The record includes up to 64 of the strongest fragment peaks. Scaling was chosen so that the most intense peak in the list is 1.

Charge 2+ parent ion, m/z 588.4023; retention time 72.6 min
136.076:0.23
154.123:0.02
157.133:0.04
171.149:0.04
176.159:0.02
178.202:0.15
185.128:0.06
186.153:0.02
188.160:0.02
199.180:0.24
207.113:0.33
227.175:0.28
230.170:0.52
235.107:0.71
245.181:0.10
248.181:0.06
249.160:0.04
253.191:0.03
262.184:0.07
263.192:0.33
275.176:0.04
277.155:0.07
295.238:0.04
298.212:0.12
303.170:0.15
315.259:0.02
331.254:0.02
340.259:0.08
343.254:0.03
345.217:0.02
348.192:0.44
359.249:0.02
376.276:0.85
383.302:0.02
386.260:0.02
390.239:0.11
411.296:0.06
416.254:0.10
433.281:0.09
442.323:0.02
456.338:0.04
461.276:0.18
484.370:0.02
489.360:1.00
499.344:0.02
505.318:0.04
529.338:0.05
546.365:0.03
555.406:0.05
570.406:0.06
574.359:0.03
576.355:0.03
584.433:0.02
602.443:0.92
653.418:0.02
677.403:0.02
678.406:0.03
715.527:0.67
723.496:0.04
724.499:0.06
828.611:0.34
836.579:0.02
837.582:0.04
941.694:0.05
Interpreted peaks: y1 +K[TMT6plex] = 376.276, y2 +L = 489.360, y3 +L = 602.443, y4 +L = 715.527, y5 +L = 828.611, y6 +L = 941.694, b2 +YA = 235.107, b3 +L = 348.192, b4 +L = 461.276, b5 +L = 574.359, y1-NH3 = 359.249, y3-H2O = 584.433, a2 = 207.113, a4 = 433.281, a5 = 546.365, internal-AL-CO = 157.133, internal-AL = 185.128, internal-LL-CO = 199.180, internal-LL = 227.175, internal-ALL = 298.212, internal-LLL = 340.259, internal-ALLL = 411.296, imm. Y = 136.076, cleaved tag = 230.170
Peptide call: YALLLLLK[TMT6plex] [80%] / YAILLLLK[TMT6plex] [15%]
The I/L forms fit the peaks equally well.
Measured neutral mass: 1174.790 Da

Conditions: The sample was sourced from Mus musculus. Recorded for this sample: run type: fraction series; material: liver; genotype: Hlcs floxed; time: 24 h fasted; tmt mix: eGFP-injected control and iCre-injected Hlcs liver knockout; fraction: 24. The protein sample was treated with trypsin for digestion. Instrument = Orbitrap Fusion Lumos; fragmentation = HCD.